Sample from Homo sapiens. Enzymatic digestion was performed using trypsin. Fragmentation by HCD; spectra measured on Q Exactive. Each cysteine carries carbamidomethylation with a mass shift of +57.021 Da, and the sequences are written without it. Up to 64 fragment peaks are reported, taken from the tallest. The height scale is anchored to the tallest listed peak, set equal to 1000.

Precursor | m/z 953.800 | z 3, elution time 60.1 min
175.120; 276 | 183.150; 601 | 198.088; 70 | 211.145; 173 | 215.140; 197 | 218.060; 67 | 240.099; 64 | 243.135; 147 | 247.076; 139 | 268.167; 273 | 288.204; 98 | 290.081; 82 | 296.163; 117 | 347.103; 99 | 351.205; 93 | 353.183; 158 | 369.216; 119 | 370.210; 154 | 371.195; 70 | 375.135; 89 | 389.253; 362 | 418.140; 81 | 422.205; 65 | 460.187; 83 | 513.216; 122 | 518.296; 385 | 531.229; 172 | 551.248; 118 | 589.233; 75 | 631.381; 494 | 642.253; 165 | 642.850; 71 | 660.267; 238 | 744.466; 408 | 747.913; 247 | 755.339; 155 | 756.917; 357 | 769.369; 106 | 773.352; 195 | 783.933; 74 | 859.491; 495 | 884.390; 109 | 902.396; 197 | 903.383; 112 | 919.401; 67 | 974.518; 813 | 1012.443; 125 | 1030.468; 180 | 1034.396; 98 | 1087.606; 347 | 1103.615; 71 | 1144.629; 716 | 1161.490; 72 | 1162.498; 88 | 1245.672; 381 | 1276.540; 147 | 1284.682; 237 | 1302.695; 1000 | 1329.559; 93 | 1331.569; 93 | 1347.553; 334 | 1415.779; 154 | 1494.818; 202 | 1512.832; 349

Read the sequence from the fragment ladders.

Precursor m/z 953.800 at 3+ works out to 2858.378 Da neutral mass.

y series read C-terminus first; origin at water plus a proton (19.018):
y1 175.120: +156.102 = R
y2 288.204: +113.084 = L/I
y3 389.253: +101.049 = T
y4 518.296: +129.043 = E
y5 631.381: +113.085 = L/I
y6 744.466: +113.085 = L/I
y7 859.491: +115.025 = D
y8 974.518: +115.027 = D
y9 1087.606: +113.088 = L/I
y10 1144.629: +57.023 = G
y11 1245.672: +101.043 = T
y12 1302.695: +57.023 = G
y13 1415.779: +113.084 = L/I
y14 1512.832: +97.053 = P
What remains between the final y ion and the whole peptide (MH+)? 1346.55 = a gap that this step does not resolve

b ladder (N-terminus first), start = proton (1.007):
b2 243.135: +242.128 = tentatively E + L/I, or K + N, order unknown
b(n) 371.195: +128.060 = tentatively Q, or A + G, order unknown
b(n) 531.229: +160.034 = C(+57.02)
b(n) 660.267: +129.038 = E
b(n) 773.352: +113.085 = L/I
b(n) 902.396: +129.044 = E
b(n) 1161.490: +259.094 = tentatively C(+57.02) + V, or M + Q, order unknown
b(n) 1347.553: +186.063 = tentatively W, or A + D, or E + G, order unknown

Reading, N- to C-terminus: [242.128][128.060]CELE[259.094][186.063]PLGTGLDDLLETLR (unresolved stretches are given as masses). I and L are not distinguished.

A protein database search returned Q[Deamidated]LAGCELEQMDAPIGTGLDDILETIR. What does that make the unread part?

Q[Deamidated]L weighs 242.127, for the gap of 242.128.
AG weighs 128.059, for the gap of 128.060.
QM weighs 259.099, for the gap of 259.094.
DA weighs 186.064, for the gap of 186.063.
Its calculated mass is 2858.368 Da, and the precursor gives 2858.378.

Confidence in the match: 99%
What each peak is: 175.120 y1, 183.150 int(PI-CO), 211.145 int(PI), 215.140 a2, 218.060 int(GC), 243.135 b2, 247.076 int(MD), 268.167 int(PIG), 288.204 y2, 290.081 int(CE), 296.163 b3-H2O, 347.103 int(GCE), 353.183 b4-H2O, 369.216 int(PIGT), 371.195 b4, 375.135 int(QMD), 389.253 y3, 418.140 int(AGCE), 460.187 int(GCEL), 513.216 b5-H2O, 518.296 y4, 531.229 b5, 631.381 y5, 642.253 b6-H2O, 642.850 y12-H2O++, 660.267 b6, 744.466 y6, 747.913 y14-H2O++, 755.339 b7-H2O, 756.917 y14++, 773.352 b7, 783.933 y15-NH3++, 859.491 y7, 884.390 b8-H2O, 902.396 b8, 974.518 y8, 1012.443 b9-H2O, 1087.606 y9, 1144.629 y10, 1161.490 b10, 1162.498 b10 M+1, 1245.672 y11, 1284.682 y12-H2O, 1302.695 y12, 1329.559 b12-H2O, 1347.553 b12, 1415.779 y13, 1494.818 y14-H2O, 1512.832 y14